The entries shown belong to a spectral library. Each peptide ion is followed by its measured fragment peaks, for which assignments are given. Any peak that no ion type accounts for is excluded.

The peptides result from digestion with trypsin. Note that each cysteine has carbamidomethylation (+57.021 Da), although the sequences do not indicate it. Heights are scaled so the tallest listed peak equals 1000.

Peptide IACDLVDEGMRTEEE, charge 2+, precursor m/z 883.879
'345.153' '109' = b3
'460.183' '416' = b4
'507.192' '147' = y4
'545.272' '155' = a5
'573.262' '571' = b5
'654.284' '256' = y11(2+)
'663.279' '147' = y5
'745.837' '143' = b13(2+)
'787.369' '130' = b7
'791.821' '462' = y13(2+)
'810.357' '109' = b14(2+)
'827.335' '139' = y14(2+)
'851.343' '160' = y7
'980.387' '122' = y8
'1078.413' '181' = y9-17
'1095.430' '1000' = y9
Confidence in the match: 99%